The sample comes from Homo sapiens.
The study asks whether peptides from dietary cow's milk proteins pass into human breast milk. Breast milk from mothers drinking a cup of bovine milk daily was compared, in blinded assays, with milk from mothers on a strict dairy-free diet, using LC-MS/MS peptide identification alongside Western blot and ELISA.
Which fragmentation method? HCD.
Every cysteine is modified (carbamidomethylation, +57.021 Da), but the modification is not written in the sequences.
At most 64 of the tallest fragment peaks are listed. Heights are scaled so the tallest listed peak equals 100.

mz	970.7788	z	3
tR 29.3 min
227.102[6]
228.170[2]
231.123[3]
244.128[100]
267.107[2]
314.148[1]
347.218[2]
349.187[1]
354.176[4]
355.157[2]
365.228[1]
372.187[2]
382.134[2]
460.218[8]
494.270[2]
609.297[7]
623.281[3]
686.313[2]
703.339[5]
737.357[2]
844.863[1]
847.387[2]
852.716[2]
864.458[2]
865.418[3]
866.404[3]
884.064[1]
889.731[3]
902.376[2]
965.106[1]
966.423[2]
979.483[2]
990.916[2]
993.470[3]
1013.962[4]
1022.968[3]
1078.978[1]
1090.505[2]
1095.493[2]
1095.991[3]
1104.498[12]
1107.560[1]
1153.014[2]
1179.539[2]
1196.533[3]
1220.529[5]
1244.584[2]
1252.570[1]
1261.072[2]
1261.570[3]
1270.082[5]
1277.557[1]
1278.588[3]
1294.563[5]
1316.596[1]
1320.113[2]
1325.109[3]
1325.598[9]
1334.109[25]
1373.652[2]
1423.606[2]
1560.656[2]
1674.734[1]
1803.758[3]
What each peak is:
y2 +PQ: 244.128
y3 +Q: 372.187
y6 +PSF: 703.339
y7 +Y: 866.404
y8 +I: 979.483
b2 +VK: 228.170
b3 +H: 365.228
b4 +E: 494.270
b5 +D: 609.297
b6 +Q: 737.357
b7 +Q: 865.418
b8 +Q: 993.470
b10 +GE: 1179.539
b11 +D: 1294.563
b12 +E: 1423.606
b13 +H: 1560.656
b14 2+ +Q: 844.863
b15 +D: 1803.758
b15 2+: 902.376
b16 2+ +K: 966.423
b17 2+ +I: 1022.968
b18 2+ +Y: 1104.498
b19 2+ +P: 1153.014
b20 2+ +S: 1196.533
b21 2+ +F: 1270.082
b22 2+ +Q: 1334.109
y2-NH3: 227.102
y3-H2O: 354.176
y3-NH3: 355.157
y6-NH3: 686.313
y18-NH3 2+: 1078.978
b3-H2O: 347.218
b17-H2O 2+: 1013.962
b18-H2O 2+: 1095.493
b18-NH3 2+: 1095.991
b21-H2O 2+: 1261.072
b21-NH3 2+: 1261.570
b22-H2O 2+: 1325.109
b22-NH3 2+: 1325.598
precursor-NH3 3+: 965.106
internal HE: 267.107
internal HED: 382.134
internal PSFQ: 460.218
Candidate sequences: {"VKHEDQQQGEDEHQDKIYPSFQPQ": "99%"}
Mods: none
Formula: C125H184N36O45
Calculated mass: 2909.3216 Da
Intensity explained: 85%
Bond coverage: 20 of 23
Protein's organism: Homo sapiens
Order not shown by the fragments: V1-K2, G9-E10, P23-Q24